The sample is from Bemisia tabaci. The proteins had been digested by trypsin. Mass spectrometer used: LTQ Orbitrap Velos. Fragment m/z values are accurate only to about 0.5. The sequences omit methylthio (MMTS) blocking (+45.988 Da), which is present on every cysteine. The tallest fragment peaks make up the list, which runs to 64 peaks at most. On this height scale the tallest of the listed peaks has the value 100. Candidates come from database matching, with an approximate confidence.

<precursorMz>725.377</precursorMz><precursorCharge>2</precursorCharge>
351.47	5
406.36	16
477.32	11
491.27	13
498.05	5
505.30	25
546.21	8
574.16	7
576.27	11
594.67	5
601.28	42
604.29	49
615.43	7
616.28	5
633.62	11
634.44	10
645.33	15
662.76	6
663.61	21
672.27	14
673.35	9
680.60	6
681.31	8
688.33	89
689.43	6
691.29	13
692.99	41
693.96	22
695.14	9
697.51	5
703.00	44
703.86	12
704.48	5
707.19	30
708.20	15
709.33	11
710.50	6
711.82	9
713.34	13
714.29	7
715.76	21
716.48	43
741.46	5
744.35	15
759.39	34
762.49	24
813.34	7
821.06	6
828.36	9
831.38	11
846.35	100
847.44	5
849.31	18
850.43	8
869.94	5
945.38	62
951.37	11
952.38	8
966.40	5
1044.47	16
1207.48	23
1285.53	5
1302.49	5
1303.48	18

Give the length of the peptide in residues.
The peptide has 13 residues.

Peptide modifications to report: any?
Modifications to report: none.

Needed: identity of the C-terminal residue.
Residue: lysine (K).

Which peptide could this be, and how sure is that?
IEYVVSASPEDIK (prob. 0.99)

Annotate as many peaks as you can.
  406.36 b3
  477.32 a4
  505.30 b4
  576.27 a5
  601.28 y5
  604.29 b5
  688.33 y6
  689.43 y6 isotope
  691.29 b6
  716.48 precursor-H2O++
  741.46 y7-H2O
  744.35 b7-H2O
  759.39 y7
  762.49 b7
  828.36 y8-H2O
  831.38 b8-H2O
  846.35 y8
  847.44 y8 isotope
  849.31 b8
  850.43 b8 isotope
  945.38 y9
  1044.47 y10
  1207.48 y11
  1285.53 b12-H2O
  1303.48 b12

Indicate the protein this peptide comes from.
Uncharacterized protein (BEMITA_LOCUS5057, A0A9P0A6Y2), residues 2305 to 2317.

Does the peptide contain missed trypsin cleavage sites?
Missed cleavages: none.

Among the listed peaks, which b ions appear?
b3, b4, b5, b6, b7, b8 and b12.